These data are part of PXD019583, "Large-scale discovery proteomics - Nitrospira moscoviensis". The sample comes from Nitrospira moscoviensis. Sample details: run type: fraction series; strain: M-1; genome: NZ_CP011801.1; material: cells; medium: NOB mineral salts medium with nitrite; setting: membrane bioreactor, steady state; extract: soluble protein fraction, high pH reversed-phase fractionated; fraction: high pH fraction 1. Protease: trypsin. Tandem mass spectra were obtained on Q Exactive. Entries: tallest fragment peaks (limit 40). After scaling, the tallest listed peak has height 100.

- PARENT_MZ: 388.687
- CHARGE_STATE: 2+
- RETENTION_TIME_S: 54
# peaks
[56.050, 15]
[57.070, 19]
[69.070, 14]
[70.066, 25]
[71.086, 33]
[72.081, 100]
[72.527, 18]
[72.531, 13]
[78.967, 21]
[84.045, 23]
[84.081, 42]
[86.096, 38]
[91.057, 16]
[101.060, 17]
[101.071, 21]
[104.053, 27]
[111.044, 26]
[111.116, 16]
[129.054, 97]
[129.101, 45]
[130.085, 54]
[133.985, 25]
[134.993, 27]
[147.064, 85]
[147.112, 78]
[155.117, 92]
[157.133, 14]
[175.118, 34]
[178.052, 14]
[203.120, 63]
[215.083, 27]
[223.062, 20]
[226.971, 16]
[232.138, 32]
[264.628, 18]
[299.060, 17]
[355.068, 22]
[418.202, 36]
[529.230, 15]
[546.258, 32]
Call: VMQGEGR
Posterior probability: 95%
Modifications: none | Calculated mass: 775.3647 Da | Share of listed intensity explained: 30% | Cleavages seen: 4 of 6 | Source protein: TldD/PmbA family protein (NITMOv2_4831, A0A0K2GK14) | Order not fixed by the main ion series: V1-M2, G4-E5
Peak assignments:
m/z 175.118: y1 +R
m/z 232.138: y2 +G
m/z 418.202: y4 +GE
m/z 546.258: y5 +Q
m/z 529.230: y5-NH3
m/z 264.628: y5-H2O++
m/z 203.120: a2
m/z 72.081: imm. V
m/z 84.045: imm. E-H2O
m/z 101.071: imm. Q
m/z 104.053: imm. M